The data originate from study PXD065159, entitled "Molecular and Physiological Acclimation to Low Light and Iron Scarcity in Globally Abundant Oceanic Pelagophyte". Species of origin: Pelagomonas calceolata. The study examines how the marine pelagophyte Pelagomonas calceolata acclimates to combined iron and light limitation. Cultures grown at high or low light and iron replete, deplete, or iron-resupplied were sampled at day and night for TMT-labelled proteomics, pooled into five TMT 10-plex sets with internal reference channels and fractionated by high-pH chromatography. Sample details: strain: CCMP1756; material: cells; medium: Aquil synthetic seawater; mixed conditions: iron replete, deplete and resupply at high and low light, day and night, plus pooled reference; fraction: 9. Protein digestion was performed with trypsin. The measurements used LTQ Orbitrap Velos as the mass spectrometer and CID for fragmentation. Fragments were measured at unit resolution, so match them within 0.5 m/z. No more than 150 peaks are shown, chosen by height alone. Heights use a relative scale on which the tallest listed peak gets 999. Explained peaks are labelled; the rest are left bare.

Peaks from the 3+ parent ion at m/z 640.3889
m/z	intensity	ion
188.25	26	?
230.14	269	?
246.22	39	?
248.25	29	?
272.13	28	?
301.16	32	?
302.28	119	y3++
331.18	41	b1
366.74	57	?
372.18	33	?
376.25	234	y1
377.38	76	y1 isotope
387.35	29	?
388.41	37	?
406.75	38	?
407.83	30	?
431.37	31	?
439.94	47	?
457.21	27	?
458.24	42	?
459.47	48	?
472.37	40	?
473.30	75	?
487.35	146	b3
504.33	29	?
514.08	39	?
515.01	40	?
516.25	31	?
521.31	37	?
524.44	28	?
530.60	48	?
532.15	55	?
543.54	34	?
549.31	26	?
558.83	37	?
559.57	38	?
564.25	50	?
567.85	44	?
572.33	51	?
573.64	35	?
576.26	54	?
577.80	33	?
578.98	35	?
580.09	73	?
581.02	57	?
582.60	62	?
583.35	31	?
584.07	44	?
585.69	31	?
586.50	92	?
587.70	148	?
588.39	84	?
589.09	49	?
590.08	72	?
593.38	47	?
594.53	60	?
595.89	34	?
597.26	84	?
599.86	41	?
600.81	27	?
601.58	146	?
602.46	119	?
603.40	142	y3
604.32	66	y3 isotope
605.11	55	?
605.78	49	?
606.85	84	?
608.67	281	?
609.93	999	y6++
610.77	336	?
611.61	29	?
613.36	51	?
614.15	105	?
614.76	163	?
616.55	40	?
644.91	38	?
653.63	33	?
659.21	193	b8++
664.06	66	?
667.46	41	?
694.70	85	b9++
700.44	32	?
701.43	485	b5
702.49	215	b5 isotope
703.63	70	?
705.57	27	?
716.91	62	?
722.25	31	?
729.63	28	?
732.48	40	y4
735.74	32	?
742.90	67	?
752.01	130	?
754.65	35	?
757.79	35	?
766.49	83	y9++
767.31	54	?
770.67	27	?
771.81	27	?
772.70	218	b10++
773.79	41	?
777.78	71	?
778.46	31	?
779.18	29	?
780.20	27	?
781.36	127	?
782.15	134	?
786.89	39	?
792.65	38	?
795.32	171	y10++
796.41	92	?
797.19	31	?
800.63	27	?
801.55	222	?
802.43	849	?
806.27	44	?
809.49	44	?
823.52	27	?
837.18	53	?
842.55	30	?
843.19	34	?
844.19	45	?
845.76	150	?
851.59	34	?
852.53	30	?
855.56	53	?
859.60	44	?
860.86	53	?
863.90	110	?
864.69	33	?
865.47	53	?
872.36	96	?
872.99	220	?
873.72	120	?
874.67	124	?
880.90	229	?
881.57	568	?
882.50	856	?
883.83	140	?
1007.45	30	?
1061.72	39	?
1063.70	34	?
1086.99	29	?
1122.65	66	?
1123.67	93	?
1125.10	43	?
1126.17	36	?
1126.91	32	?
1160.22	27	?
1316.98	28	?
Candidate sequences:
  [TMT6plex]-TGVVDK[TMT6plex]EEARK[TMT6plex]: 0.99
Mods: a TMT 6/10/11-plex tag on the N-terminus, a TMT 6/10/11-plex tag on K6 and a TMT 6/10/11-plex tag on K11 | Formula: C75[13C]12H150N19[15N]3O25 | Explained intensity: 24% | Bonds covered: 8 of 10 | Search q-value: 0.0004 | Observed mass: 1918.145 Da